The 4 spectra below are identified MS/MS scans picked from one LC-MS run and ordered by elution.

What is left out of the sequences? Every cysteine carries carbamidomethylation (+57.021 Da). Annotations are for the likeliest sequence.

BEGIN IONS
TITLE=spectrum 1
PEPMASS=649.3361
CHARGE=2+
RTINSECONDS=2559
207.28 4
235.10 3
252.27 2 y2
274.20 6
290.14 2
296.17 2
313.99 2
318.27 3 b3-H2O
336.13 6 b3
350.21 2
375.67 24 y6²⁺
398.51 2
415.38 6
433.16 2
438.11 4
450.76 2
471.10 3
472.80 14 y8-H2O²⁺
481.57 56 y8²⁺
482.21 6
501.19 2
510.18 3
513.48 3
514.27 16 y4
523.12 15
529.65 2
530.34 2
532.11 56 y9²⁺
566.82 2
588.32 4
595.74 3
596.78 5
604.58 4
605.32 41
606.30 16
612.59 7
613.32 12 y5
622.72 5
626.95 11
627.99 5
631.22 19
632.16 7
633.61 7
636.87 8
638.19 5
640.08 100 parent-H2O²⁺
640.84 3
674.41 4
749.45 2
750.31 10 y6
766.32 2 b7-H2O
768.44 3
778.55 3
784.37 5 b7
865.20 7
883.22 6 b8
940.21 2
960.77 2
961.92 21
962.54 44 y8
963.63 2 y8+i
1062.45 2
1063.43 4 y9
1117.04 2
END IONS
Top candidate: SFTPDHVVYAR[+6.0201]
Estimated confidence: confident
Close rivals: none found
Theoretical neutral mass: 1296.6558 Da; Explained intensity: 57%; Protein's organism: Mus musculus

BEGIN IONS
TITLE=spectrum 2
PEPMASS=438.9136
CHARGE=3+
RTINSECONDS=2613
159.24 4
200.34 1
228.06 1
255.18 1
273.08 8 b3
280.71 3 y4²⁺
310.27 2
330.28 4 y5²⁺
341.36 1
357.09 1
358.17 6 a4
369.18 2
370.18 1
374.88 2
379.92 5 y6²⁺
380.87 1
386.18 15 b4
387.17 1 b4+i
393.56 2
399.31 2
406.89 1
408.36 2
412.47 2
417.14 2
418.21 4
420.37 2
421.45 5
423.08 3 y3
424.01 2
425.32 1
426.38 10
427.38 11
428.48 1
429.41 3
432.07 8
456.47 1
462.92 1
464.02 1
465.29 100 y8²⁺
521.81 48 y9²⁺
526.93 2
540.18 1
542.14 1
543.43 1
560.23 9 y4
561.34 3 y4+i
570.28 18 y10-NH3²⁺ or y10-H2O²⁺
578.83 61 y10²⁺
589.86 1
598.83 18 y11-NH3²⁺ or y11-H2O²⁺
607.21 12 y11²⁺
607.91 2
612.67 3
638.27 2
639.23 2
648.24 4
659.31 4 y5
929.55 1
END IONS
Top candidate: TGNLGNVVHIER[+6.0201]
Estimated confidence: confident
Close rivals: none found
Theoretical neutral mass: 1313.7147 Da; Explained intensity: 76%; Protein's organism: Mus musculus

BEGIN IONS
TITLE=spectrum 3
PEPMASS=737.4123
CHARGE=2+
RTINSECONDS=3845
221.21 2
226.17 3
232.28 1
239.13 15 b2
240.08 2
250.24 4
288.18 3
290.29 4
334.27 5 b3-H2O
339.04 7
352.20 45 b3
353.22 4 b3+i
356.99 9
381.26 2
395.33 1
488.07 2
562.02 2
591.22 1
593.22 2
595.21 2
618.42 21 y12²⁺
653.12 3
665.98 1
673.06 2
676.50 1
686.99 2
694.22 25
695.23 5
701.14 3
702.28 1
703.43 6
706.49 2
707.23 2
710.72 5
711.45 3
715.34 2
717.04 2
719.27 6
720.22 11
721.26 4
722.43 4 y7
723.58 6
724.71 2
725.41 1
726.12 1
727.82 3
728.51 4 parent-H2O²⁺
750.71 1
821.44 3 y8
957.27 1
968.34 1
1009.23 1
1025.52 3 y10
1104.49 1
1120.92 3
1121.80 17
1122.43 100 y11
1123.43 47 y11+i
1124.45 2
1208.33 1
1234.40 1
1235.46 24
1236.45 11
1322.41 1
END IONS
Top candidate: THLPGFVEQAGALK[+6.0201]
Estimated confidence: confident
Close rivals: none found
Theoretical neutral mass: 1472.8083 Da; Explained intensity: 54%; Protein's organism: Mus musculus

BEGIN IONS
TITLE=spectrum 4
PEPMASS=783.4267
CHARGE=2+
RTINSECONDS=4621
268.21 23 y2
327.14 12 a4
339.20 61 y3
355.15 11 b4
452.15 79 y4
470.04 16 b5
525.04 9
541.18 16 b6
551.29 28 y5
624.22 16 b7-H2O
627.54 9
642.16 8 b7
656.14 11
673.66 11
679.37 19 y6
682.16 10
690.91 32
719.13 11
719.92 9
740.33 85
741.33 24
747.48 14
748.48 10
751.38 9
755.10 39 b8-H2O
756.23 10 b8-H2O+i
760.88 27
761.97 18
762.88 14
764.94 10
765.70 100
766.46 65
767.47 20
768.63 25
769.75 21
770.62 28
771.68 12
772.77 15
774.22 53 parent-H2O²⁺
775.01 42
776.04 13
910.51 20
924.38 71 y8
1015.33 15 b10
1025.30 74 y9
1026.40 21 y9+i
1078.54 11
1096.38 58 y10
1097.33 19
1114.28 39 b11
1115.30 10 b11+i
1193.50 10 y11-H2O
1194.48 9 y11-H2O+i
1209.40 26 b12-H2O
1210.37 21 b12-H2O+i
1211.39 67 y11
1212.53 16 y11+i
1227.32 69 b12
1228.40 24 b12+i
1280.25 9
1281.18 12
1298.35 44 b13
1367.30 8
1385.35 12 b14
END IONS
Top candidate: LAAVDATMNQVLASR[+6.0201]
Estimated confidence: confident
Close rivals: none found
Theoretical neutral mass: 1564.8339 Da; Explained intensity: 57%; Protein's organism: Mus musculus

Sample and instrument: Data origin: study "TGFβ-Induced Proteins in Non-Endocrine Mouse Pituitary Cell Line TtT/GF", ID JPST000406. Source organism: Mus musculus. Conditions of this sample: strain: TtT/GF; material: cultured cells; silac mix: vehicle (light) and TGFβ (heavy); fraction: fraction 14. The peptides result from digestion with trypsin. What were the spectra measured on? LTQ Orbitrap. Expect fragment mass errors of up to 0.5 m/z.